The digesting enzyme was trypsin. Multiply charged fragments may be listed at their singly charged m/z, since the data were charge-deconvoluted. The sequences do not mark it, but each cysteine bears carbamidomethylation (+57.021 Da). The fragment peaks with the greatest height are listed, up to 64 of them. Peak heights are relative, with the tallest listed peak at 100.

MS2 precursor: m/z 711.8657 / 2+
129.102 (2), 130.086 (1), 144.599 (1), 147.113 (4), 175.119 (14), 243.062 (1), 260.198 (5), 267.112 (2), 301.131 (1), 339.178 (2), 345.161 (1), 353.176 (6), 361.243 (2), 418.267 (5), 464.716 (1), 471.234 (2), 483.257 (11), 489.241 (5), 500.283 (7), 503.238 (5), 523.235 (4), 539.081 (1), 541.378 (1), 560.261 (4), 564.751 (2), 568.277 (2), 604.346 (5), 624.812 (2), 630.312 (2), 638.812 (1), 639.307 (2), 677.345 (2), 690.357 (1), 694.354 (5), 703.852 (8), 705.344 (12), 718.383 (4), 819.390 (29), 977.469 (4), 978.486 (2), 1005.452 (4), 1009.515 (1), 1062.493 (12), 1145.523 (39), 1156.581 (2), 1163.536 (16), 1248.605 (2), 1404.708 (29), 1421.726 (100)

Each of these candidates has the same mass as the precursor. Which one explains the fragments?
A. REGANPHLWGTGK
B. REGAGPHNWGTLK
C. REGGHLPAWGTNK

Answer: B

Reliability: 0.99
Matched peaks: 147.11: y1; 260.20: y2; 361.24: y3; 418.27: y4; 604.35: y5; 718.38: y6; 1009.52: y9; 471.23: b5; 568.28: b6; 705.34: b7; 353.18: b7²⁺; 819.39: b8; 1005.45: b9; 503.24: b9²⁺; 1062.49: b10; 1163.54: b11; 638.81: b12²⁺; 129.10: y1-H2O; 130.09: y1-NH3; 1248.61: y12-H2O; 624.81: y12-H2O²⁺; 523.24: b10-NH3²⁺; 1145.52: b11-H2O; 677.35: a7; 977.47: a9; 301.13: int NW